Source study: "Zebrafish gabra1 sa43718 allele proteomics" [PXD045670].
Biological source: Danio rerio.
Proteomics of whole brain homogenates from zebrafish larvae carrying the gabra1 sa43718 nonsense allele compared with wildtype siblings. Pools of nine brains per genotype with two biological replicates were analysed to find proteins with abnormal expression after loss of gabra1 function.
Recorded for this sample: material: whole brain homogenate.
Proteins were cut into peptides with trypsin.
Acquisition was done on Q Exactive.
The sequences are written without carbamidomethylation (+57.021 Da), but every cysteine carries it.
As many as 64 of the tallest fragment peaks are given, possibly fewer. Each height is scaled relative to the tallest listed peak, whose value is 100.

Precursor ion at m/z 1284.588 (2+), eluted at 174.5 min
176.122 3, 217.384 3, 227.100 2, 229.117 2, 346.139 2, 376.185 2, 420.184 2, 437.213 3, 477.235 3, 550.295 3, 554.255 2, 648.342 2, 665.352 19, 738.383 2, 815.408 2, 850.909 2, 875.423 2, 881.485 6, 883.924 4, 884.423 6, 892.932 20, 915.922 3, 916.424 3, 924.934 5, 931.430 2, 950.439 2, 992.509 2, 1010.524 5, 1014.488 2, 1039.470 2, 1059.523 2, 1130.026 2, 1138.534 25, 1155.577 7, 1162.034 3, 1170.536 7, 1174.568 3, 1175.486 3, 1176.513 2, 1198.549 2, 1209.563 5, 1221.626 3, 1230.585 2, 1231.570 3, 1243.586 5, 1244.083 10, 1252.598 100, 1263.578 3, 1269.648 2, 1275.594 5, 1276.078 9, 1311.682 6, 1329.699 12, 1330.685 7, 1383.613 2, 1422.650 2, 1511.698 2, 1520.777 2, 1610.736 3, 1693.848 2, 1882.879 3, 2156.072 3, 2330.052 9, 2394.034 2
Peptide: LDFTQDQM[Oxidation]EDYREAFLLFDR
Reliability: almost certain, 99%
Modified residues: oxidation on M8
Formula: C114H166N28O38S
Intensity explained: 42%
Protein: Myosin, light chain 1, alkali; skeletal, fast (myl1, Q6P0G6)
Location: 41-60
Species: Danio rerio
Order not shown by the fragments: L1-D2, Q5-D6, Q7-D10, Y11-R12, A14-L16, F18-D19
Labelled peaks:
437.213,y3
550.295,y4
881.485,y7
1010.524,y8
1329.699,y10
665.352,y10²⁺
924.934,y14²⁺
1170.536,y18²⁺
229.117,b2
376.185,b3
477.235,b4
2394.034,b19
420.184,y3-NH3
992.509,y8-H2O
1311.682,y10-H2O
892.932,y14-CH4SO²⁺
915.922,y14-H2O²⁺
916.424,y14-NH3²⁺
1138.534,y18-CH4SO²⁺
1162.034,y18-NH3²⁺
1175.486,b10-CH4SO
2330.052,b19-CH4SO
1275.594,prec-H2O²⁺
1276.078,prec-NH3²⁺